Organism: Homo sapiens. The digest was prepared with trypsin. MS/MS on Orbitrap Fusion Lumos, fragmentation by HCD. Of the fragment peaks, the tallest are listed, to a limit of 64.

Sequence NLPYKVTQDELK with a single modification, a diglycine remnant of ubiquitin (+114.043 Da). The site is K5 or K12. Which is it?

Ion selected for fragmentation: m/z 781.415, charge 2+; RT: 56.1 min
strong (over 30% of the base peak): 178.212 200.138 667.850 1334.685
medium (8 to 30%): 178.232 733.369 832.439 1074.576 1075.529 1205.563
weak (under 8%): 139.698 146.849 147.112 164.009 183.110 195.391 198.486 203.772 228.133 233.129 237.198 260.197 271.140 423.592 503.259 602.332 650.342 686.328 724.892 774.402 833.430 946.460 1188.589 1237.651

The observation of y2 at 260.197, y6 at 733.369 and y7 at 832.439 is consistent with K5 and inconsistent with K12. Localized to K5: NLPYK[GG]VTQDELK.

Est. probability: 0.99
Annotation: y1 = 147.112, a2 = 200.138, b2 = 228.133, y2 = 260.197, int(PYK[GG]) = 503.259, int(PYK[GG]V) = 602.332, y10 2+ = 667.850, y6 = 733.369, y7 = 832.439, y8 = 1074.576, y9 = 1237.651, y10 = 1334.685